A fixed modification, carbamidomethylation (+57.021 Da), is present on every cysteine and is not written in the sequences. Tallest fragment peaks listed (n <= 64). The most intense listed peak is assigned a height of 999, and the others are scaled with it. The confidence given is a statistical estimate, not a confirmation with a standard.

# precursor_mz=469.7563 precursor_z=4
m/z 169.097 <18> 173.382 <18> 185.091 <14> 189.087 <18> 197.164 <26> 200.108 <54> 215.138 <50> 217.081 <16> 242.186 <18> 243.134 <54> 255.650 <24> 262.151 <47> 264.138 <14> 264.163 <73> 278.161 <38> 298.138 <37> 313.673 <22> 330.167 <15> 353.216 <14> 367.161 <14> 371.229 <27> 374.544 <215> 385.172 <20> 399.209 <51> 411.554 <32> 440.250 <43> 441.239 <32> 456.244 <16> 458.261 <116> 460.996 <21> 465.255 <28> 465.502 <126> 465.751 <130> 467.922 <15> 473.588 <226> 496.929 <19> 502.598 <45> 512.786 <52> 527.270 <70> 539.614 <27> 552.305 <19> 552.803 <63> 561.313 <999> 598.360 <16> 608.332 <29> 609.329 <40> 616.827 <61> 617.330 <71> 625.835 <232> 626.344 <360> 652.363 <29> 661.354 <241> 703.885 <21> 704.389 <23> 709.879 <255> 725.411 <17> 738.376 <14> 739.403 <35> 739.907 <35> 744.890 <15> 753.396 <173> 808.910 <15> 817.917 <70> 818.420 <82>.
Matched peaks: y13 2+ = 709.879 | y12 2+ = 661.354 | b11 2+ = 625.835 | y13 3+ = 473.588 | b10 3+ = 374.544 | y14 2+ = 753.396 | prec-NH3 4+ isotope = 465.751 | prec-NH3 4+ = 465.502 | b4 = 458.261 | y15 2+ isotope = 818.420 | b11-NH3 2+ = 617.330 | y15 2+ = 817.917 | y5 = 527.270 | b10-NH3 2+ = 552.803 | y3 2+ = 200.108 | LE internal = 243.134 | y9 2+ = 512.786 | y3 = 399.209 | LE-CO internal = 215.138 | y2 = 262.151 | y14 3+ = 502.598 | b4-H2O = 440.250 | b6-NH3 = 609.329 | b5 2+ = 278.161 | PAQ[+0.9840] internal = 298.138 | b14 2+ isotope = 739.907 | b14 2+ = 739.403 | y12 3+ = 441.239 | prec-H2O 4+ = 465.255 | b3 = 371.229 | b13 2+ isotope = 704.389 | b13 2+ = 703.885 | ESPA internal = 385.172 | b2 = 242.186 | PA internal = 169.097 | ES-CO internal = 189.087 | ES internal = 217.081 | y8 2+ = 456.244 | LES internal = 330.167 | y15-H2O 2+ = 808.910 | y5 2+ = 264.138 | b3-H2O = 353.216 | SP internal = 185.091
Matches:
  KLESPAQ[+0.9840]PLRQ[+0.9840]VGAHSR	high
Elemental formula: C80H134N26O26
Calculated monoisotopic mass: 1874.9963 Da
Error: -0.1 ppm
Bond coverage: 12 of 16
Source protein: Uncharacterized protein (FEAC_03250, A0A0D8FXF9)
Residues: 32-48
Species: Ferrimicrobium acidiphilum
Order not fixed by the main ion series: K1-L2, A6-P8, S16-R17

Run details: The analysed material came from Ferrimicrobium acidiphilum DSM 19497. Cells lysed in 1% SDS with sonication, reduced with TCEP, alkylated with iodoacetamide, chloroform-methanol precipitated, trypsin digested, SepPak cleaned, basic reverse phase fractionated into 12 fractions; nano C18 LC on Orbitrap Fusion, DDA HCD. The sample: strain: DSM 19497; material: cells. Digestion was done with trypsin. Instrument: Orbitrap Fusion (fragmentation by HCD).